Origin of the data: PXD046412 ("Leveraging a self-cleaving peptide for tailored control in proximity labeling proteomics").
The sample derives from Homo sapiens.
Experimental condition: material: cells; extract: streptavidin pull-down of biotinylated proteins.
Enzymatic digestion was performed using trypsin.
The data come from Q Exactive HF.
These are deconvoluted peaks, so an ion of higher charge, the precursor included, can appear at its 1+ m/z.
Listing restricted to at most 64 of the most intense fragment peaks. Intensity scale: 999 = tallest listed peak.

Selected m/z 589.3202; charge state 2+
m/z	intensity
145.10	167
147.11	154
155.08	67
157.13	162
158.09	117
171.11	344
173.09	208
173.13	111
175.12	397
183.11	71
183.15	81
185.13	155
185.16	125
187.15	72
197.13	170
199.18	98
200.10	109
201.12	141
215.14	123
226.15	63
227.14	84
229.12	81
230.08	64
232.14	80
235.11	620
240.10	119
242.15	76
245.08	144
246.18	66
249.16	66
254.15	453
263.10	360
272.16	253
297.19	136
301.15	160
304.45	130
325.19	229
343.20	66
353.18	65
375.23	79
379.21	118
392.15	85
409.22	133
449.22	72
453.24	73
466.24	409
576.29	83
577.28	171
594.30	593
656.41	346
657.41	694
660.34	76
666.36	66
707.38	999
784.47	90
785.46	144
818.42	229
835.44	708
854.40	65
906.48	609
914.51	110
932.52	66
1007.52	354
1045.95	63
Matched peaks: [(145.10, "internal TA-CO"), (155.08, "internal TA-H2O"), (158.09, "y1-NH3"), (171.11, "b2"), (173.09, "internal TA"), (175.12, "y1"), (187.15, "internal LT-CO"), (197.13, "internal LT-H2O"), (200.10, "internal AQ"), (215.14, "internal LT"), (232.14, "y2"), (235.11, "internal SF"), (242.15, "internal QI"), (254.15, "b3-H2O"), (272.16, "b3"), (301.15, "internal TAQ"), (325.19, "b4-H2O"), (343.20, "b4"), (379.21, "y3"), (409.22, "y7-H2O++"), (453.24, "b5-H2O"), (466.24, "y4"), (576.29, "y5-H2O"), (577.28, "y5-NH3"), (594.30, "y5"), (707.38, "y6"), (818.42, "y7-NH3"), (835.44, "y7"), (906.48, "y8"), (1007.52, "y9")]
Rank 1: GLTAQIQSFGR
Confidence in the match: confident, 99%
Precursor error: +0.6 ppm
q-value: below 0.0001
Protein's organism: Homo sapiens
Neutral mass: 1176.626 Da